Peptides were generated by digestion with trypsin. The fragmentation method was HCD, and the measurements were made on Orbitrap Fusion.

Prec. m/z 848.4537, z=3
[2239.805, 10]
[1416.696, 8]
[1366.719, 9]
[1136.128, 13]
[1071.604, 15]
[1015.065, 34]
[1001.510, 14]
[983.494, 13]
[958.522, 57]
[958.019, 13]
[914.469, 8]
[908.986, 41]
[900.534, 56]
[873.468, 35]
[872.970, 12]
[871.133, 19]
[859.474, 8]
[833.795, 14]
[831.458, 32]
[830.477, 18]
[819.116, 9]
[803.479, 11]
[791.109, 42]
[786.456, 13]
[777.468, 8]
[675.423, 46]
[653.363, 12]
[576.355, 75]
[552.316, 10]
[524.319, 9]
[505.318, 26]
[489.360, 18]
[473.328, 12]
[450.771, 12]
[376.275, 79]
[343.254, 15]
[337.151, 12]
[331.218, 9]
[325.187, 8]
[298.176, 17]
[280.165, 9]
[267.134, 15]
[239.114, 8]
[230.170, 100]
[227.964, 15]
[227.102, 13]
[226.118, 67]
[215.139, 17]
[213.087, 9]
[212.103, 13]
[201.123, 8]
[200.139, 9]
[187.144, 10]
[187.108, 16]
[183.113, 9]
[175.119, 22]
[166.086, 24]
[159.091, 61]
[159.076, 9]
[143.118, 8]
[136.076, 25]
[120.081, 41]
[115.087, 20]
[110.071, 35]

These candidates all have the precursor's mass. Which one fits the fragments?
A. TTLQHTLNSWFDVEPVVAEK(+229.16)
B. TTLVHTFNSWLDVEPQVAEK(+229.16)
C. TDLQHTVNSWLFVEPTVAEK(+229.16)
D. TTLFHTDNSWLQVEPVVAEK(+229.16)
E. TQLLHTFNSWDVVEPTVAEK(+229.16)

TTLVHTFNSWLDVEPQVAEK(+229.16), labeled B. In terms of matched b and y ions, the counts are 4 for A, 11 for B, 4 for C, 4 for D and 4 for E.

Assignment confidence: confident, 98%
Assignments: {"immonium H": 110.071, "immonium F": 120.081, "immonium W": 159.091, "intact tag": 230.170, "y_3-NH3^2": 280.165, "b_3-H2O": 298.176, "internal PQV": 325.187, "y_1": 376.275, "y_6^2": 450.771, "y_2": 505.318, "a_5": 524.319, "b_5": 552.316, "y_3": 576.355, "b_6": 653.363, "y_4": 675.423, "y_5-NH3": 786.456, "y_5": 803.479, "y_6": 900.534, "b_8": 914.469, "b_9-H2O": 983.494, "b_9": 1001.510}